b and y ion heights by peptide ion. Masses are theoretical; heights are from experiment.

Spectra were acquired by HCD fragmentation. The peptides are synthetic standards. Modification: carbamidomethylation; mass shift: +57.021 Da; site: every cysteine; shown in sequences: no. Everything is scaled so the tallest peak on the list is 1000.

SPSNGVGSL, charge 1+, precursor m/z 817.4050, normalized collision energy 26
[185.092,80][b2] [272.124,78][b3] [386.167,314][b4] [432.245,65][y5]
[443.188,301][b5] [542.257,1000][b6] [546.288,116][y6] [599.278,250][b7]
[633.320,135][y7] [686.310,151][b8] [730.373,197][y8]

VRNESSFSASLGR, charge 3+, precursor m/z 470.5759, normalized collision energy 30
[175.119,149][y1] [232.140,168][y2] [250.135,11][b4^2+] [256.177,13][b2]
[345.224,204][y3] [369.201,22][y7^2+] [432.257,812][y4] [454.217,39][b8^2+]
[499.262,126][b4] [503.294,614][y5] [586.294,149][b5] [590.326,1000][y6]
[673.326,598][b6] [737.394,150][y7] [820.395,247][b7] [824.426,37][y8]
[907.427,73][b8] [978.464,16][b9]

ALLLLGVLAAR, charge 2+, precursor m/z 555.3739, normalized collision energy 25
[175.119,9][y1] [185.128,208][b2] [246.156,51][y2] [298.213,447][b3]
[317.193,109][y3] [350.229,14][y7^2+] [406.771,13][y8^2+] [411.297,428][b4]
[430.277,125][y4] [463.313,63][y9^2+] [524.381,170][b5] [529.346,108][y5]
[581.402,44][b6] [586.367,1000][y6] [680.471,59][b7] [699.451,661][y7]
[793.555,14][b8] [812.535,363][y8] [864.592,9][b9] [925.619,185][y9]

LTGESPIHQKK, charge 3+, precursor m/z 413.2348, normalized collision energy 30
[147.113,395][y1] [215.139,278][b2] [275.208,149][y2] [327.208,40][y5^2+]
[375.735,562][y6^2+] [403.266,183][y3] [419.251,897][y7^2+] [483.772,104][y8^2+]
[512.283,1000][y9^2+] [540.325,584][y4] [562.807,948][y10^2+] [653.409,148][y5]
[750.462,819][y6] [837.494,522][y7] [966.537,108][y8] [1023.558,55][y9]

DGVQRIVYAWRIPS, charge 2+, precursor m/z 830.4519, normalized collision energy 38
[173.056,46][b2] [203.103,412][y2] [272.124,109][b3] [316.187,41][y3]
[400.183,18][b4] [466.253,25][b8^2+] [472.288,64][y4] [556.284,89][b5]
[630.864,23][y10^2+] [658.367,70][y5] [669.368,39][b6] [672.862,446][b11^2+]
[694.893,31][y11^2+] [729.404,225][y6] [768.436,114][b7] [772.938,1000][y13^2+]
[777.931,23][b13^2+] [892.468,204][y7] [931.500,87][b8] [991.536,207][y8]
[1002.537,236][b9] [1104.620,212][y9] [1188.616,73][b10]

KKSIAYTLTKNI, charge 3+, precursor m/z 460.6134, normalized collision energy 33
[129.102,1000][b2^2+] [132.102,121][y1] [246.145,189][y2] [257.197,119][b2]
[294.689,33][y5^2+] [344.229,26][b3] [374.240,394][y3] [396.734,23][b7^2+]
[475.287,646][y4] [528.350,314][b5] [588.372,298][y5] [624.869,38][b11^2+]
[689.419,246][y6] [691.414,223][b6] [792.461,174][b7] [852.483,29][y7]
[905.545,37][b8] [1006.593,18][b9]